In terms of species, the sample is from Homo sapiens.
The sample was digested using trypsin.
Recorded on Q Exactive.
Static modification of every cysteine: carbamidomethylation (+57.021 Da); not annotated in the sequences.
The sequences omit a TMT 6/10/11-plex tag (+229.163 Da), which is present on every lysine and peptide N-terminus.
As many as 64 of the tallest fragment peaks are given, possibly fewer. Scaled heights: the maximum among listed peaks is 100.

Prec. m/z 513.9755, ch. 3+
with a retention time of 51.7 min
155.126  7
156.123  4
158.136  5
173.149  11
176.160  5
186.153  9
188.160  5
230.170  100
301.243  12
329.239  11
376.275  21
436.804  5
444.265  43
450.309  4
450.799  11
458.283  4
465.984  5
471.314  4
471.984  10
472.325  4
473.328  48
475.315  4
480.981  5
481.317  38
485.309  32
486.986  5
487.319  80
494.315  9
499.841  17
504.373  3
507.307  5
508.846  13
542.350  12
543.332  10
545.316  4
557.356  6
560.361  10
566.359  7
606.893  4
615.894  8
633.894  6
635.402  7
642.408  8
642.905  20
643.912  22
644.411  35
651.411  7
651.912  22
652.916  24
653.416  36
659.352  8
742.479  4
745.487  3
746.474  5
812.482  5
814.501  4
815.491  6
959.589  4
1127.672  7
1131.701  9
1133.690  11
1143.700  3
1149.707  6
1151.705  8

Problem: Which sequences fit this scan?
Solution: VDVKS(+79.97)PK [confident, 99%]

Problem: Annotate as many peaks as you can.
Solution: 230.170 (intact tag), 473.328 (y2), 444.265 (b2), 481.317 (precursor-H3PO4+++), 485.309 (b5-H3PO4++), 376.275 (y1), 499.841 (y5-H3PO4++), 301.243 (a1), 542.350 (y3-H3PO4), 450.799 (b4++), 329.239 (b1), 543.332 (b3), 557.356 (y6-H3PO4++), 450.309 (y4-H3PO4++)

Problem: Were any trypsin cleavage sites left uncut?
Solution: The chain stayed uncut after K4, which makes 1.

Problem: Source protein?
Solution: Neuroblast differentiation-associated protein AHNAK (AHNAK, Q09666), residues 5073 to 5079.

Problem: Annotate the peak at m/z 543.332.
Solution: You are looking at b3 at m/z 543.332, which corresponds to the first 3 residues (VDV), charge 1+.

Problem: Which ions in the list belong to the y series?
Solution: y1 and y2.